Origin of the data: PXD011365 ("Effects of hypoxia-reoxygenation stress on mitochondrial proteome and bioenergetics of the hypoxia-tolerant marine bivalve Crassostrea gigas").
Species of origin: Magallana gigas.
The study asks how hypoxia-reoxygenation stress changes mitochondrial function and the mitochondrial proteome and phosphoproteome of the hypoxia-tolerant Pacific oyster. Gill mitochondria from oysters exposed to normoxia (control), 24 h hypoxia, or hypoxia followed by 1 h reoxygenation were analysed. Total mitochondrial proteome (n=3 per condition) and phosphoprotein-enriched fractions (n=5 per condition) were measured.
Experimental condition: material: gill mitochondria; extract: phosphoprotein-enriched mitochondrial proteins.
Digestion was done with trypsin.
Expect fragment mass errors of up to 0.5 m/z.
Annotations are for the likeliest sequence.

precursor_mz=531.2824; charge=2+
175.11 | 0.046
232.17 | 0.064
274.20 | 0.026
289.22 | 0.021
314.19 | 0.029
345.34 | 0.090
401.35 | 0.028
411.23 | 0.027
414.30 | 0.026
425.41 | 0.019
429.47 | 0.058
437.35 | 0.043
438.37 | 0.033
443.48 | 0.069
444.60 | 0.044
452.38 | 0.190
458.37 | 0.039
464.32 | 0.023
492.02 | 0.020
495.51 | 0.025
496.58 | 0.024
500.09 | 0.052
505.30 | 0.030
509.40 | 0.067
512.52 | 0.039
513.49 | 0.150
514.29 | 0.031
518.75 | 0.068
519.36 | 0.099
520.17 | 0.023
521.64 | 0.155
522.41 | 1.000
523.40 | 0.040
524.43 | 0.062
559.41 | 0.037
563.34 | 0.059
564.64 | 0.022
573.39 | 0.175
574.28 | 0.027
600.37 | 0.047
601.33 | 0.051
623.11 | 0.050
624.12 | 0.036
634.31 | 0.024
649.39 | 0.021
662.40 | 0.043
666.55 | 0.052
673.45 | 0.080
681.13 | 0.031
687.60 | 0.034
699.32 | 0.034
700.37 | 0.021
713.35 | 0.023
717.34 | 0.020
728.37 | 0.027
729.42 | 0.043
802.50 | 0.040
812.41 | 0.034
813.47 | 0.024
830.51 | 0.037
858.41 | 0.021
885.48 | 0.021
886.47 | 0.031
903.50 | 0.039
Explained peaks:
m/z 522.41: p-18^2+
m/z 452.38: y8^2+
m/z 345.34: y3
m/z 673.45: y6
m/z 175.11: y1
m/z 903.50: y8
m/z 458.37: y4
m/z 559.41: y5
m/z 830.51: b8
m/z 812.41: b8-18
m/z 699.32: b7-18
m/z 886.47: y8-17
m/z 885.48: y8-18
m/z 717.34: b7
Plausible peptides:
- SATENTILGR, probability 0.99
Elemental formula: C43H76N14O17
Monoisotopic mass: 1060.5513 Da
Error: -1.0 ppm
Matched intensity: 43%
Bonds covered: 7 of 9
Measured neutral mass: 1060.550 Da
Residues whose order the peaks leave open: S1-A2, T3-E4